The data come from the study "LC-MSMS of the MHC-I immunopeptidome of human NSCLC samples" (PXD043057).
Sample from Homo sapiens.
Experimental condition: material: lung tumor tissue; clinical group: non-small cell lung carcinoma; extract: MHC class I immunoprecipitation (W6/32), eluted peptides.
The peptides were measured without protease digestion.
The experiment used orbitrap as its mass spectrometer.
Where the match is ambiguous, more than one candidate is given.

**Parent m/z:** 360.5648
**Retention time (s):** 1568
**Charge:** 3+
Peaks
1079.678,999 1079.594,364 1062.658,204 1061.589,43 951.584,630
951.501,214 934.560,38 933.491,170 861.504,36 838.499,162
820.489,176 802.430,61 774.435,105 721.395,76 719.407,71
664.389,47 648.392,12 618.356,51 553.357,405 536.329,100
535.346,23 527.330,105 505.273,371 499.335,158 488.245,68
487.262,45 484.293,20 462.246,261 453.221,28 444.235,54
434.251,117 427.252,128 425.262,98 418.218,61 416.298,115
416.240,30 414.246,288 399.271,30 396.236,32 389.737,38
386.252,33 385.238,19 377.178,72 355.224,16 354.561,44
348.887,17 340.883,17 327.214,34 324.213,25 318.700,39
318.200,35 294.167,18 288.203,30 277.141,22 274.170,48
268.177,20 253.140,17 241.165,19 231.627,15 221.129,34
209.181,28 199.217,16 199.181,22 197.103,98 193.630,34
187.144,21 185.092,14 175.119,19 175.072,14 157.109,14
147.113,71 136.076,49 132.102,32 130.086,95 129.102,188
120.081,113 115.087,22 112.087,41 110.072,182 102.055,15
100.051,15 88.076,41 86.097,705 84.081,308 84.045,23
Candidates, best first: {"GRLSIHRIK": "almost certain"}
Modifications: none
Theoretical neutral mass: 1078.6723 Da
Cleavages seen: 6 of 8
Order taken from the database: G1-L3
Peak assignments: K-NH3 immonium 84.081, L/I immonium 86.097, H immonium 110.072, R-NH3 immonium 112.087, y1-H2O+ 129.102, y1-NH3+ 130.086, y1+ 147.113, b2-NH3+ 197.103, b3+ 327.214, precursor-H2O+++ 354.561, a4+ 386.252, b4-H2O+ 396.236, y3-NH3+ 399.271, b4+ 414.246, y3+ 416.298, a5+ 499.335, b5+ 527.330, y4-H2O+ 535.346, y4-NH3+ 536.329, y4+ 553.357, b6+ 664.389, b7+ 820.489, precursor+ 1079.678